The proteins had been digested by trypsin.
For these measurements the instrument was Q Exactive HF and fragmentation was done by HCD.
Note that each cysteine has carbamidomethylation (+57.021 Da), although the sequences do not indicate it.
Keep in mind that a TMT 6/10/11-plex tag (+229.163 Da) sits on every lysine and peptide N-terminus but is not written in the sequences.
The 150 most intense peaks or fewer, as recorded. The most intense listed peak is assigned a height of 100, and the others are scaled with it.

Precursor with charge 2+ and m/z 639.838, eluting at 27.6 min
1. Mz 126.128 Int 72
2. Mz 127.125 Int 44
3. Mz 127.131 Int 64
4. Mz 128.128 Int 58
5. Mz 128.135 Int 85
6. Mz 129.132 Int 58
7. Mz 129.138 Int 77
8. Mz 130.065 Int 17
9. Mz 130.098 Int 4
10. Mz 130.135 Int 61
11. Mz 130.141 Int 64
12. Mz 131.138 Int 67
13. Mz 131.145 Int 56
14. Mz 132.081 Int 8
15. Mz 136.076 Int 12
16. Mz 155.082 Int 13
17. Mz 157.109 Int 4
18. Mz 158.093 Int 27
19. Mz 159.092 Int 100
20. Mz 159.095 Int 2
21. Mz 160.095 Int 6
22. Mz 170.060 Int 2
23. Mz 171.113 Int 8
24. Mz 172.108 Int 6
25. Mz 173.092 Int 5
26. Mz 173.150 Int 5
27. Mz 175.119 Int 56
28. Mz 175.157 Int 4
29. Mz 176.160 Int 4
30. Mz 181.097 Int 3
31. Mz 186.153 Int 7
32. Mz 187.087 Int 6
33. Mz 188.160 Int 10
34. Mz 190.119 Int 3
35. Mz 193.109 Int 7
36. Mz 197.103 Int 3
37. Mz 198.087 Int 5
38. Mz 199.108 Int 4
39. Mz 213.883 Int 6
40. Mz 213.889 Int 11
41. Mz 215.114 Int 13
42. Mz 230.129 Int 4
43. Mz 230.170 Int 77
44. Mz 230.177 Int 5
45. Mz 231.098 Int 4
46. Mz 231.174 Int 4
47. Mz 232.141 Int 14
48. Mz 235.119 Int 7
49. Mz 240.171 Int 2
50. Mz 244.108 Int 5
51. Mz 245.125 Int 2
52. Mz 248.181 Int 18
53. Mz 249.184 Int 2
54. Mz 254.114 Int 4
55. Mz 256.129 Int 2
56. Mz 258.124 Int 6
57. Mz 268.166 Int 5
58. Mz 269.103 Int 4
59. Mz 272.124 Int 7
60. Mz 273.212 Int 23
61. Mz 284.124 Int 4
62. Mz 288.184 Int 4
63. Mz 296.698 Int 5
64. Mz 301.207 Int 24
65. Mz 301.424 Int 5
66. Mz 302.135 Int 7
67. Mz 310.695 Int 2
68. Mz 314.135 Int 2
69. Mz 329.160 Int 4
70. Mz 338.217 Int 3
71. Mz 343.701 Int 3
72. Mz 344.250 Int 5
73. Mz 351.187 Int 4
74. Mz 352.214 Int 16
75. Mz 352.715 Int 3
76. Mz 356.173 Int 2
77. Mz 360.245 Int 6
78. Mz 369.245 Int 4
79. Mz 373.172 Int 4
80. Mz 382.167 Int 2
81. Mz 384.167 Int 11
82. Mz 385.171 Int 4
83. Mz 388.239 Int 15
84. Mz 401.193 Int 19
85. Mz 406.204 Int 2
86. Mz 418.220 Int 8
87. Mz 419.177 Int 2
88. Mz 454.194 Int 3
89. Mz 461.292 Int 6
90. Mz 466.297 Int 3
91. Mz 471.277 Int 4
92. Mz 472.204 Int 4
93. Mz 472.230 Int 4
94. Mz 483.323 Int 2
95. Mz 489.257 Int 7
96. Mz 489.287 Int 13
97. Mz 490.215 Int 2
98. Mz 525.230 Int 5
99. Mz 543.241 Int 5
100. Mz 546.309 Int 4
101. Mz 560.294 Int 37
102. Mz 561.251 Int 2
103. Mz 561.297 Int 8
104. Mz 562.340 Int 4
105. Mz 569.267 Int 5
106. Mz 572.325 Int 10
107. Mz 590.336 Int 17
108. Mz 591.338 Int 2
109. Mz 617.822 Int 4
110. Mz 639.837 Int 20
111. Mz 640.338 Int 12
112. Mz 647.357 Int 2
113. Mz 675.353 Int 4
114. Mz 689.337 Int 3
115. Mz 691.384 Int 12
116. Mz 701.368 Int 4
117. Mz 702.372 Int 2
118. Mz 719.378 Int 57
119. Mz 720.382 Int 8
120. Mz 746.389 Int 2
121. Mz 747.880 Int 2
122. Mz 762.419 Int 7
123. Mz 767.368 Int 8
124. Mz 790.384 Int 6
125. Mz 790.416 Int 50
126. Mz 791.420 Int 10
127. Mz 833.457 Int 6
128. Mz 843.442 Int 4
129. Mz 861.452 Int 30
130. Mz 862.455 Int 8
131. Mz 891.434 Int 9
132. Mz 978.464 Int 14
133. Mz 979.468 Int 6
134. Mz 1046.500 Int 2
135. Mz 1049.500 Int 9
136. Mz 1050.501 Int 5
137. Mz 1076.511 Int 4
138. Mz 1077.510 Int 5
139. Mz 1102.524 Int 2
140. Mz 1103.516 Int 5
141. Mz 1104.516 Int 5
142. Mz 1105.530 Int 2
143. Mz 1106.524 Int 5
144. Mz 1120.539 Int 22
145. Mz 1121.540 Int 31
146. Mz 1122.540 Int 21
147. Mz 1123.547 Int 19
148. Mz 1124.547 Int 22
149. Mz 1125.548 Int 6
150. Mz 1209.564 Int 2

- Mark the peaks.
  175.119 y1 +R | 232.141 y2 +G | 418.220 y3 +W | 489.257 y4 +A | 560.294 y5 +A | 689.337 y6 +E | 790.384 y7 +T | 891.434 y8 +T | 978.464 y9 +S | 301.207 b1 +A | 388.239 b2 +S | 489.287 b3 +T | 590.336 b4 +T | 719.378 b5 +E | 790.416 b6 +A | 861.452 b7 +A | 157.109 y1-H2O | 158.093 y1-NH3 | 215.114 y2-NH3 | 401.193 y3-NH3 | 472.230 y4-NH3 | 471.277 b3-H2O | 572.325 b4-H2O | 701.368 b5-H2O | 843.442 b7-H2O | 273.212 a1 | 360.245 a2 | 461.292 a3 | 562.340 a4 | 691.384 a5 | 762.419 a6 | 833.457 a7 | 639.837 precursor²⁺ | 230.129 internal-AW-CO | 231.098 internal-TE | 244.108 internal-WG | 254.114 internal-EAA-H2O | 258.124 internal-AW | 272.124 internal-EAA | 284.124 internal-TEA-H2O | 302.135 internal-TEA | 329.160 internal-AAW | 373.172 internal-TEAA | 419.177 internal-STTE | 159.092 imm W | 230.170 whole tag | 126.128 tag reporter | 127.125 tag reporter | 127.131 tag reporter | 128.128 tag reporter | 128.135 tag reporter | 129.132 tag reporter | 129.138 tag reporter | 130.135 tag reporter | 130.141 tag reporter | 131.138 tag reporter | 131.145 tag reporter | 159.095 y1-NH3 13C | 160.095 imm W 13C | 231.174 whole tag 13C | 561.297 y5 13C | 591.338 b4 13C | 640.338 precursor²⁺ 13C | 702.372 b5-H2O 13C | 720.382 b5 13C | 791.420 b6 13C | 862.455 b7 13C | 979.468 y9 13C

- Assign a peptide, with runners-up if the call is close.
  ASTTEAAWGR (0.99)

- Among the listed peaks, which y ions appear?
  y1, y2, y3, y4, y5, y6, y7, y8 and y9.

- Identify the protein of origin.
  Proton myo-inositol cotransporter (Slc2a13, Q3UHK1), residues 462 to 471.

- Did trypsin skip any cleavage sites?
  None present.

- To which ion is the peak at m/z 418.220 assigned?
  The peak at m/z 418.220 is y3: the last 3 residues (WGR), charge 1+.